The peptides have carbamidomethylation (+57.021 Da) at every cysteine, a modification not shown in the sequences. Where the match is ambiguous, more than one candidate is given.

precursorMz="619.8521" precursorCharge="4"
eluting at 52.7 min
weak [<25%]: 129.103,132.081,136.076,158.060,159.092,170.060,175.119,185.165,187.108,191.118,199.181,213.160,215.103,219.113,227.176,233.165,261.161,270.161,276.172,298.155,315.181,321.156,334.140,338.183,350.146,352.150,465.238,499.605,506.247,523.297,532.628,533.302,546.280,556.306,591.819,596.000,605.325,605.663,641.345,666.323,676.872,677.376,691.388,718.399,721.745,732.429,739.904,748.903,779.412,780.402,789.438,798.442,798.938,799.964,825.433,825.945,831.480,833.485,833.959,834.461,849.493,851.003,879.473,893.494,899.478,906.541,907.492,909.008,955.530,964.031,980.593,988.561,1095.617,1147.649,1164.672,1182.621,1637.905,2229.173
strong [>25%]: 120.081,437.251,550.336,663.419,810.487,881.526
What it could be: {"WKTSYLVLRPHDVAFLLVYR": "99%"}
Mods: none | Molecular formula: C120H182N30O27 | Monoisotopic mass: 2475.3791 Da | Share of listed intensity explained: 87% | Protein match: Disintegrin and metalloproteinase domain-containing protein 2 (ADAM2, Q99965) | Position in protein: 253-272 | Organism: Homo sapiens | Precursor neutral mass: 2475.379 Da
Annotation: 175.119: y1, 338.183: y2, 437.251: y3, 550.336: y4, 663.419: y5, 810.487: y6, 881.526: y7, 980.593: y8, 1095.617: y9, 799.964: y13(2+), 849.493: y14(2+), 315.181: b2, 666.323: b5, 779.412: b6, 691.388: b11(2+), 748.903: b12(2+), 499.605: b12(3+), 798.442: b13(2+), 532.628: b13(3+), 833.959: b14(2+), 556.306: b14(3+), 907.492: b15(2+), 605.325: b15(3+), 964.031: b16(2+), 321.156: y2-NH3, 533.302: y4-NH3, 298.155: b2-NH3, 739.904: b12-H2O(2+), 789.438: b13-H2O(2+), 955.530: b16-NH3(2+), 185.165: internal LV-CO, 187.108: internal DV-CO, 191.118: internal AF-CO, 199.181: internal LL-CO, 213.160: internal LV, 215.103: internal DV, 219.113: internal AF, 227.176: internal LL, 233.165: internal FL-CO, 261.161: internal FL, 334.140: internal TSY-H2O, 350.146: internal PHD, 352.150: internal TSY, 465.238: internal TSYL, 506.247: internal RPHD, 120.081: imm. F, 136.076: imm. Y, 159.092: imm. W, 834.461: b14(2+)+i

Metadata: This sample is of Homo sapiens origin. Proteolytic enzyme: trypsin. Fragmentation method: HCD.